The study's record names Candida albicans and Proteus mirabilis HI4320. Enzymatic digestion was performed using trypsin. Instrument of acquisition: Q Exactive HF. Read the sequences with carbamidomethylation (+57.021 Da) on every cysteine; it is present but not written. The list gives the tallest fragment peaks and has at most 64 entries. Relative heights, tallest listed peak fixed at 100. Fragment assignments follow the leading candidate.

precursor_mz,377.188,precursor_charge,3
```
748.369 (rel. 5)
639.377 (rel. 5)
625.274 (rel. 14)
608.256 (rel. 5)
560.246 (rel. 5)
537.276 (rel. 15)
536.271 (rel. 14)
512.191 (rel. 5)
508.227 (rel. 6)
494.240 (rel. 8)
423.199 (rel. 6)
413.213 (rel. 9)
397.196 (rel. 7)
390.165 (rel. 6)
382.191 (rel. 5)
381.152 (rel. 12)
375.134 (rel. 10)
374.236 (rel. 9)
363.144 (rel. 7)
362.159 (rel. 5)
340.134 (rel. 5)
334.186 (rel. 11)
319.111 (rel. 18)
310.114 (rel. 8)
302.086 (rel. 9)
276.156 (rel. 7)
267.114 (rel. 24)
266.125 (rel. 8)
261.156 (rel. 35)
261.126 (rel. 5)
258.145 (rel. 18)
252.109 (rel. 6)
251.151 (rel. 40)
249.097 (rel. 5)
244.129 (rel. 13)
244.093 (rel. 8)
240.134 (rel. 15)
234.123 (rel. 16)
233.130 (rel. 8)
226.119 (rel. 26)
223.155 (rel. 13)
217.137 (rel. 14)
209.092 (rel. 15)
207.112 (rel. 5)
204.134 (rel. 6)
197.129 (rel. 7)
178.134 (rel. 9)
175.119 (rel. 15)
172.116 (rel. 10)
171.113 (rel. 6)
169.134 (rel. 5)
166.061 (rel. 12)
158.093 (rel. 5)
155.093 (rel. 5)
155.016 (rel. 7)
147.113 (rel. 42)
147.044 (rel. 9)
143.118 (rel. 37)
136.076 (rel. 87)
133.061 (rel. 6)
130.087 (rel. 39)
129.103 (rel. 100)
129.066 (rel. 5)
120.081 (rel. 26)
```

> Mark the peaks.
147.113 = y1 +K; 261.156 = y2 +N; 374.236 = y3 +I; 748.369 = y6 +QDM; 382.191 = b3 +MLH; 625.274 = b5 +QD; 129.103 = y1-18; 130.087 = y1-17; 244.129 = y2-17; 608.256 = b5-17; 217.137 = a2

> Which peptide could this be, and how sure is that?
MLHQDMINK
Posterior probability: 0.99

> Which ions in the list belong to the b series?
b3 and b5.

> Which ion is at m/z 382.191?
The ion observed at m/z 382.191 is b3. It represents the first 3 residues (MLH), charge 1+.

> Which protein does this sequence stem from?
Ferritin (ftnA, B4EVN1, Proteus mirabilis), residues 1 to 9.

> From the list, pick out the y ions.
y1, y2, y3 and y6.